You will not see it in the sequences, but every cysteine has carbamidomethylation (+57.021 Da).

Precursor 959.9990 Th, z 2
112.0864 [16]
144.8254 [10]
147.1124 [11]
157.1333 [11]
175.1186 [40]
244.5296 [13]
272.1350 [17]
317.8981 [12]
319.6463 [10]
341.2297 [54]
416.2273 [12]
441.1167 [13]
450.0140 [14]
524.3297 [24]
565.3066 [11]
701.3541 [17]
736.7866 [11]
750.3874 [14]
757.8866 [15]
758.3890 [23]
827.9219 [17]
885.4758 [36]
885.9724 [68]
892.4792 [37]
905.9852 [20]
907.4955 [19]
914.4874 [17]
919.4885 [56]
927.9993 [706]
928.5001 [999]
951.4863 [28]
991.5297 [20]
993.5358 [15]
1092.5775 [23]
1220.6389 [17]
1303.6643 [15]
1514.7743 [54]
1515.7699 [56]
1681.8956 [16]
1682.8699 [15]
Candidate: ALRPNM(ox)QTQIANYLNR
Confidence: 0.90
Other candidates: n/a
Modified residues: oxidation on M6; Calculated mass: 1917.9843 Da; Precursor mass error: -0.5 ppm; Cleavages seen: 7 of 15; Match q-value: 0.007
Marked peaks: 112.0864 -> imm R-NH3 | 157.1333 -> a2+ | 175.1186 -> y1+ | 272.1350 -> y2-NH3+ | 341.2297 -> b3+ | 565.3066 -> y4+ | 750.3874 -> y6+ | 927.9993 -> parent-CH4SO++ | 928.5001 -> parent-CH4SO++ 13C | 951.4863 -> parent-NH3++ | 991.5297 -> y8+ | 1092.5775 -> y9+ | 1220.6389 -> y10+ | 1303.6643 -> y11-CH4SO+ | 1514.7743 -> y13-CH4SO+ | 1515.7699 -> y13-CH4SO+ 13C

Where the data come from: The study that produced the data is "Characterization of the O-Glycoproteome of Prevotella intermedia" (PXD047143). The sample is from Prevotella intermedia ATCC 25611 = DSM 20706. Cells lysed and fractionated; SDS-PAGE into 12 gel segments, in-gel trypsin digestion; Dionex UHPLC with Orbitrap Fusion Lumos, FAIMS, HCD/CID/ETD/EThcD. The sample was digested using trypsin. The peptides were measured on Orbitrap Fusion Lumos.